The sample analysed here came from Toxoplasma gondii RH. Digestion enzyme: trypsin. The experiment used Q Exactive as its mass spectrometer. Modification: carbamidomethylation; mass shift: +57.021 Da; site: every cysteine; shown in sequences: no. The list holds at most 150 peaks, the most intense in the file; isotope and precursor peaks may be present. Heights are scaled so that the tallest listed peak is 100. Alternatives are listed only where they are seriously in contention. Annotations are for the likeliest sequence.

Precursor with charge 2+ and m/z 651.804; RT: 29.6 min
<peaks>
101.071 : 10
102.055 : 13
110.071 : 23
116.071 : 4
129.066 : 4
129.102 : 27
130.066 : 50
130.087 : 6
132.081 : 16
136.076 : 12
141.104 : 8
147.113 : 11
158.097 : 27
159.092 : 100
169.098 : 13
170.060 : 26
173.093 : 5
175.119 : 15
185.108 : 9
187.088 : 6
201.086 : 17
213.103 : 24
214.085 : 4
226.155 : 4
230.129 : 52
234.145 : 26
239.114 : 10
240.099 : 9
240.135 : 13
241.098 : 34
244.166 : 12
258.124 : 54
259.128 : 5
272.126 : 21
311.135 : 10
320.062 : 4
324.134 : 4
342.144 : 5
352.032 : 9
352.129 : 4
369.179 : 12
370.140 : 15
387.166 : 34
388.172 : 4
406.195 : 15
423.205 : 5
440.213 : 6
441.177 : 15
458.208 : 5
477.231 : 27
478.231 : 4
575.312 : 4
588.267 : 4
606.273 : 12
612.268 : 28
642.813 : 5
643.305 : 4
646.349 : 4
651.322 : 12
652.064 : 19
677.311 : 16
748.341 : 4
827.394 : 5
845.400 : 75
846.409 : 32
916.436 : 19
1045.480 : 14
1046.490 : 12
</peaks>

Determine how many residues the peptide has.
The peptide is 13 residues long.

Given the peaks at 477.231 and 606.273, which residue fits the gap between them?
Between the peaks lies a gap of 129.042, matching glutamate (E), for which the residue mass is 129.043.

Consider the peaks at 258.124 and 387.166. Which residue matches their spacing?
Taking the difference yields 129.042, in agreement with glutamate (E), residue mass 129.043.

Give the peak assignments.
147.113	y1
234.145	y2
406.195	y4
477.231	y5
606.273	y6
677.311	y7
748.341	y8
845.400	y9
423.205	y9²⁺
916.436	y10
1045.480	y11
258.124	b2
387.166	b3
458.208	b4
129.102	y1-H2O
130.087	y1-NH3
588.267	y6-H2O
827.394	y9-H2O
230.129	a2
101.071	AG-CO internal
129.066	AG internal
141.104	AP-CO internal
169.098	AP internal
173.093	AE-CO internal
201.086	AE internal
240.135	APA internal
272.126	AEA internal
369.179	AEAP internal
440.213	PAAEA internal
102.055	immonium E
159.092	immonium W
259.128	b2 iso1
388.172	b3 iso1
478.231	y5 iso1
846.409	y9 iso1
1046.490	y11 iso1

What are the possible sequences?
WAEAPAAEAGDSK [99%]

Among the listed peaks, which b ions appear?
b2, b3 and b4.

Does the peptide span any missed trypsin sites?
None were missed.

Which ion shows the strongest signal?
m/z 159.092 is assigned as immonium W, that is, the immonium ion of tryptophan.